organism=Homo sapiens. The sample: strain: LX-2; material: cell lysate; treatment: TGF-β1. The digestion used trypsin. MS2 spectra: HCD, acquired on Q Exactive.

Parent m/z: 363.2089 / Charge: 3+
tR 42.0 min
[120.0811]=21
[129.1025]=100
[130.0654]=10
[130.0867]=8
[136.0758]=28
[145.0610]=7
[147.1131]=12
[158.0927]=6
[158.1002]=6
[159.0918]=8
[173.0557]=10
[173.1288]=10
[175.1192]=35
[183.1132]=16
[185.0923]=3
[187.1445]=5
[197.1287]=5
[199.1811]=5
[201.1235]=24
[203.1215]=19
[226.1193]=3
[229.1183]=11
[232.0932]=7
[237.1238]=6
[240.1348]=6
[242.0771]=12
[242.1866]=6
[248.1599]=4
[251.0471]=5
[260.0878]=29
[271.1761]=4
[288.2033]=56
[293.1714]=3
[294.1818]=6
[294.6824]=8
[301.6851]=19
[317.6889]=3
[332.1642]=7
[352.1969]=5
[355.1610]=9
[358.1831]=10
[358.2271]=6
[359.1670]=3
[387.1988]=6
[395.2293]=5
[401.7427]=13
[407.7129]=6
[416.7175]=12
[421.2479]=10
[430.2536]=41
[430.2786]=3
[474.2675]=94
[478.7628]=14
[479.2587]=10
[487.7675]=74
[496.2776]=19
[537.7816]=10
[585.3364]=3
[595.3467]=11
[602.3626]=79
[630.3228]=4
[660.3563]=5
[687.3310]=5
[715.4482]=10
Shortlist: {"LDGSIKGEIR": "fairly confident, 90%", "LDGSIKGELR": "doubtful, 10%"}
Chemical formula: C46H82N14O16
Bonds covered: 8 of 9
Order not fixed by the main ion series: G7-E8
Assignments, assuming the first:
145.0610,internal GS
158.0927,y1-NH3
173.0557,internal DG
175.1192,y1
201.1235,a2
229.1183,b2
242.0771,internal DGS-H2O
242.1866,internal IK
260.0878,internal DGS
271.1761,y2-NH3
288.2033,y2
293.1714,y5-NH3++
301.6851,y5++
355.1610,b4-H2O
358.2271,y6++
401.7427,y7++
421.2479,y8-H2O++
430.2536,y8++
474.2675,y4
478.7628,y9-H2O++
479.2587,y9-NH3++
487.7675,y9++
585.3364,y5-NH3
602.3626,y5
715.4482,y6